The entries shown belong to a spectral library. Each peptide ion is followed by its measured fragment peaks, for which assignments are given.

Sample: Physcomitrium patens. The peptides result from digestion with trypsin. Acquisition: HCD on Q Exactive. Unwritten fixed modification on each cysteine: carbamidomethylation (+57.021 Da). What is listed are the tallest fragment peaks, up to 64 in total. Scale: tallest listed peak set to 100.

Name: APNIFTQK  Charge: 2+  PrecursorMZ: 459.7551
102.0555	13	?
103.0536	9	?
120.0810	43	Imm-F
121.0779	100	?
129.1022	43	y1-18
130.0655	26	?
130.0863	11	y1-17
131.0964	12	?
132.0811	12	?
136.0757	52	?
137.0730	17	?
141.1021	20	a2
143.1177	34	?
145.1118	7	?
147.1131	19	y1
149.1070	9	?
159.0551	9	?
159.0916	38	?
169.0972	9	b2
170.0601	26	?
171.1130	22	?
175.1191	17	?
177.0652	10	?
179.1078	9	?
189.1377	10	?
191.0819	14	?
200.1400	17	?
204.1347	9	?
205.0604	9	?
207.0911	10	?
212.1027	15	?
216.0985	9	?
221.1442	11	?
228.1346	15	?
230.1289	10	?
233.1487	10	?
258.1451	8	y2-17
275.1719	7	y2
275.2074	8	?
311.1717	8	?
325.1861	8	int PNI
337.1894	8	?
376.2189	10	y3
409.2187	8	?
415.7241	10	y7-17(2+)
424.2347	31	y7(2+)
425.7285	7	?
442.2659	7	?
443.2974	17	?
466.2345	7	?
467.2303	15	?
523.2852	18	y4
567.2966	18	?
585.3038	8	?
600.3179	8	?
636.3734	12	y5
662.3278	10	?
714.3643	13	?
715.3630	13	?
733.3647	15	?
750.4138	22	y6
769.3815	12	?
771.3698	8	?
850.4476	12	?
Estimated confidence: very high

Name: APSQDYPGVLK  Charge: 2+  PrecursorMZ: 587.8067
101.0714	13	Imm-Q
108.5793	12	?
121.0779	23	?
129.1022	32	y1-18
130.0859	32	y1-17
131.0831	15	?
136.0754	15	Imm-Y
137.0721	18	?
141.1022	85	a2
147.1126	53	y1
149.0698	18	?
157.0969	46	int GV
169.0967	35	b2
175.1192	18	?
180.7577	13	?
185.0921	31	int PS
189.1007	13	?
199.0743	13	?
205.2256	12	?
226.1188	17	?
256.1277	14	b3
260.1956	41	y2
274.5308	14	?
295.1376	18	int PSQ-18
313.1524	16	int PSQ
387.2240	29	?
402.2449	29	?
451.2455	17	y8-18(2+)
513.3434	60	y5
515.3291	33	?
544.2761	19	?
552.2913	82	y10(2+)
628.4109	24	?
676.4026	38	y6
741.9842	15	?
743.4307	22	?
791.4297	37	y7
844.4969	24	?
919.4821	27	y8
931.5349	14	?
1006.5220	100	y9
1075.5645	36	?
Estimated confidence: very high